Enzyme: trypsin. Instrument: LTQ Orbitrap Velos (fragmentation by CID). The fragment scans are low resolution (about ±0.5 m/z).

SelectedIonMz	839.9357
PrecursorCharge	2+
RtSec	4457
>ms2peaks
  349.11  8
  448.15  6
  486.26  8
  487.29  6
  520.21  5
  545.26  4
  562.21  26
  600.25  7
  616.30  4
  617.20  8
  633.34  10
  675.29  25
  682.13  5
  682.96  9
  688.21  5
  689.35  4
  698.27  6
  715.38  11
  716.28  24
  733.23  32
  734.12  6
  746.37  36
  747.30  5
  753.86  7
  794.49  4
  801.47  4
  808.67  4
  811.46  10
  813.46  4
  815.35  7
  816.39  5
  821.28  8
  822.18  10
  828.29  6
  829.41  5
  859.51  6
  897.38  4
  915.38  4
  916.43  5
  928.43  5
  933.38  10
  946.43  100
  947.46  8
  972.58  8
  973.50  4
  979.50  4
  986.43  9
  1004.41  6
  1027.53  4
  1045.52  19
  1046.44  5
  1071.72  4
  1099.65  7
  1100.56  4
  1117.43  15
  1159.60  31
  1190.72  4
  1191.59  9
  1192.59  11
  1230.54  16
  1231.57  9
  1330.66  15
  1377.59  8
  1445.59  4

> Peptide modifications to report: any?
Modifications to report: none.

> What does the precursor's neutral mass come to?
Neutral mass = 2 × (m/z − 1.00728) = 1677.857 Da.

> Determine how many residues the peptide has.
Its length is 16 residues.

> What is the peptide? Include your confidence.
  TAEFANVLSALNVDSK (secure, 99%)

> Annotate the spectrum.
m/z 946.43: y9
m/z 746.37: y7
m/z 733.23: b7
m/z 1159.60: y11
m/z 562.21: y5
m/z 675.29: y6
m/z 716.28: b7-NH3
m/z 1045.52: y10
m/z 1230.54: y12
m/z 1117.43: b11
m/z 1330.66: b13
m/z 715.38: b7-H2O
m/z 933.38: b9
m/z 1231.57: b12
m/z 986.43: b10-H2O
m/z 947.46: y9 isotope
m/z 1377.59: y13
m/z 349.11: y3
m/z 617.20: b6-NH3
m/z 815.35: y8-H2O
m/z 1099.65: b11-H2O
m/z 753.86: y14++
m/z 828.29: b8-H2O
m/z 448.15: y4
m/z 734.12: b7 isotope
m/z 1004.41: b10
m/z 928.43: y9-H2O
m/z 1046.44: y10 isotope
m/z 747.30: y7 isotope
m/z 916.43: b9-NH3
m/z 520.21: b5
m/z 915.38: b9-H2O
m/z 1445.59: b14
m/z 1027.53: y10-H2O
m/z 545.26: y5-NH3

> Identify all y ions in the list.
y3, y4, y5, y6, y7, y9, y10, y11, y12, y13 and y14.

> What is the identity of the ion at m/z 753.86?
m/z 753.86 is labelled y14++, which refers to the last 14 residues (EFANVLSALNVDSK), charge 2+.